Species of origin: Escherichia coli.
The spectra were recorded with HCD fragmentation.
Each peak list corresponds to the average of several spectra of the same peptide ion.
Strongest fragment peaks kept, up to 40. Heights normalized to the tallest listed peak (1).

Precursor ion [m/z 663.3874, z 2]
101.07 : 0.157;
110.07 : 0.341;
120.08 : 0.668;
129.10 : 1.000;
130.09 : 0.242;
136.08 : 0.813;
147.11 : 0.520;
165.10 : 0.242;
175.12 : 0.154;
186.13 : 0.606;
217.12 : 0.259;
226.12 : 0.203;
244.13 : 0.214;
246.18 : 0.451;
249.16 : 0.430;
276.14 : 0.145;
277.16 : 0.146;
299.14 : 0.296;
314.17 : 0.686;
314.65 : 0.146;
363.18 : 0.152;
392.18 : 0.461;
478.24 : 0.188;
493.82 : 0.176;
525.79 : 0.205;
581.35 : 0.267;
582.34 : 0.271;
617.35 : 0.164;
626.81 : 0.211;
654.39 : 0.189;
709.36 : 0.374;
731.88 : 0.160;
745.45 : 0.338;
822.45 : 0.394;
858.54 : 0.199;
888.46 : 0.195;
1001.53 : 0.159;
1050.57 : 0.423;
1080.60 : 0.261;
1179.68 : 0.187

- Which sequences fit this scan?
  Q(pyro)IDKIKLEEVK
Assignment confidence: 0.99
Alternatives: none

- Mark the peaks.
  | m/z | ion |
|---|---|
| 147.11 | y1 |
| 246.18 | y2 |
| 617.35 | y5 |
| 745.45 | y6 |
| 858.54 | y7 |
| 493.82 | y8(2+) |
| 1080.60 | b9 |
| 1179.68 | b10 |
| 129.10 | y1-H2O |
| 130.09 | y1-NH3 |
| 654.39 | precursor-H2O(2+) |

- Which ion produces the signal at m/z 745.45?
  The peak at m/z 745.45 comes from y6, that is, the last 6 residues (KLEEVK), charge 1+.